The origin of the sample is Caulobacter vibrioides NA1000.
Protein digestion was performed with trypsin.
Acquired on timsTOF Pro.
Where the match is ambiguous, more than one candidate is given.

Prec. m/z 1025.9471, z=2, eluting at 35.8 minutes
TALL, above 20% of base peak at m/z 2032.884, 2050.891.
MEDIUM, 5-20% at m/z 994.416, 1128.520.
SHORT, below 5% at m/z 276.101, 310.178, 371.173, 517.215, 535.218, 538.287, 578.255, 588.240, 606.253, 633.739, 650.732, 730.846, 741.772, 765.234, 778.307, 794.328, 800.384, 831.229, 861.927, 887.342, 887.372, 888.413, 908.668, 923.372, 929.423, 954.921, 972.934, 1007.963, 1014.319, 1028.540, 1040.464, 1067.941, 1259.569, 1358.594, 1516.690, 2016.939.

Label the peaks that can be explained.
310.178: y2, 538.287: y4, 800.384: y6, 929.423: y7, 1128.520: y9, 1358.594: y11, 1516.690: y13, 888.413: y16^2+, 276.101: b3, 535.218: b6, 606.253: b7, 794.328: b9, 923.372: b10, 994.416: b11, 1040.464: y8-17, 517.215: b6-18, 588.240: b7-18, 2050.891: prec

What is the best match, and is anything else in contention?
SGMTGTASTEAQEFDDIYK
Probability correct: 99%